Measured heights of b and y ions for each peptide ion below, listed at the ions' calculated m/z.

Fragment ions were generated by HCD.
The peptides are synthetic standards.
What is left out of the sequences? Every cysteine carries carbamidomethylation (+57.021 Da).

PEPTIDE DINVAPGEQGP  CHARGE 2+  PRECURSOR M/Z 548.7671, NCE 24
-----
116.071:61 y1
173.092:24 y2
229.118:10 b2
301.151:5 y3
343.161:29 b3
442.230:33 b4
513.267:29 b5
584.267:100 y6
655.305:36 y7
981.464:9 b10
-----

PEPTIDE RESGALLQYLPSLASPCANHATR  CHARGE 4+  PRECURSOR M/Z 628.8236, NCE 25
-----
175.119:1 y1
276.167:1 y2
307.666:1 b6(2+)
347.204:1 y3
364.208:11 b7(2+)
428.238:12 b8(2+)
461.226:28 y13(3+)
463.717:3 y8(2+)
484.263:1 y4
498.921:4 y14(3+)
501.242:3 b5
507.233:4 y9(2+)
509.769:24 b9(2+)
542.751:5 y10(2+)
566.311:5 b10(2+)
595.962:1 y16(3+)
598.306:1 y5
599.293:5 y11(2+)
614.326:15 b6
642.809:6 y12(2+)
669.343:1 y6
691.336:100 y13(2+)
727.410:7 b7
747.878:7 y14(2+)
829.409:6 y15(2+)
855.468:19 b8
893.439:2 y16(2+)
926.426:8 y8
1013.458:4 y9
1018.532:14 b9
1084.495:2 y10
1131.616:6 b10
-----

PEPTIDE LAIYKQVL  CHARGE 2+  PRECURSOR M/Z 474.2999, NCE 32
-----
132.102:50 y1
185.128:100 b2
231.170:7 y2
298.213:13 b3
359.229:19 y3
382.239:4 y6(2+)
461.276:6 b4
487.324:54 y4
589.371:5 b5
650.387:59 y5
717.429:38 b6
763.471:24 y6
816.498:10 b7
834.508:17 y7
-----

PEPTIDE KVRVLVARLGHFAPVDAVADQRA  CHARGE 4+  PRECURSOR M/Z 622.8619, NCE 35
-----
228.171:1 b2
246.156:4 y2
330.177:2 y6(2+)
374.215:60 y3
384.272:1 b3
410.603:10 b11(3+)
459.626:14 b12(3+)
483.305:27 b13(3+)
489.242:22 y4
515.656:5 b14(3+)
521.270:13 y10(2+)
546.872:3 b10(2+)
548.679:3 b15(3+)
560.279:67 y5
587.021:37 b16(3+)
610.700:6 b17(3+)
615.401:77 b11(2+)
659.347:21 y6
688.935:23 b12(2+)
724.454:100 b13(2+)
730.384:17 y7
822.515:4 b15(2+)
845.411:32 y8
880.028:34 b16(2+)
915.547:19 b17(2+)
944.480:7 y9
1041.532:9 y10
-----

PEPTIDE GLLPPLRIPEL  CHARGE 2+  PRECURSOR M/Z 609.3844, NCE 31
-----
132.102:2 y1
171.113:8 b2
284.197:4 b3
358.197:4 y3
381.250:1 b4
419.263:12 y7(2+)
467.790:100 y8(2+)
524.332:1 y9(2+)
627.382:1 y5
740.466:3 y6
747.488:2 b7
837.519:34 y7
860.572:3 b8
934.572:60 y8
1047.656:2 y9
1086.667:1 b10
-----